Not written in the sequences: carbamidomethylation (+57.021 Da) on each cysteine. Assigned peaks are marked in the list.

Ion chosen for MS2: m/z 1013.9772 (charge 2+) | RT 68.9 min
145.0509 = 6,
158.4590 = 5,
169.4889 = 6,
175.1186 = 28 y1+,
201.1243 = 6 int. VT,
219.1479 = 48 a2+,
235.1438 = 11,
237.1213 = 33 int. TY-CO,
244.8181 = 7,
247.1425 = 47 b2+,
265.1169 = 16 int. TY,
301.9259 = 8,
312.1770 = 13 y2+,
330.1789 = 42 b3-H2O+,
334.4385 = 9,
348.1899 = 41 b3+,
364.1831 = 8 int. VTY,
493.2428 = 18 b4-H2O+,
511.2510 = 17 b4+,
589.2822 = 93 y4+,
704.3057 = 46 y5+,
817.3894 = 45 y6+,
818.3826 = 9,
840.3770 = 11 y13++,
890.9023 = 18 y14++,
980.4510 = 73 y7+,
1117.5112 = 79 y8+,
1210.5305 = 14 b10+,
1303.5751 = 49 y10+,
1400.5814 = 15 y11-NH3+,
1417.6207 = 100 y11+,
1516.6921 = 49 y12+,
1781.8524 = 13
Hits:
  FVTYVNGEHYIDYNHR - 0.99
Modifications: none
Molecular formula: C93H127N25O27
Precursor mass error: +3.2 ppm
Bonds covered: 12 of 15
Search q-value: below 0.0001
Measured neutral mass: 2025.940 Da
Order not shown by the fragments: F1-V2, G7-E8, Y13-N14

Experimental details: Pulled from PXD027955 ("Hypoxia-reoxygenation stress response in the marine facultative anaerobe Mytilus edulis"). Sampled organism(s): Mytilus edulis. The sample: material: digestive gland mitochondria; extract: phosphoprotein enrichment; treatment: hypoxia-reoxygenation (10 min anoxia, 15 min reoxygenation). The proteins were cleaved with trypsin. The instrument was Q Exactive.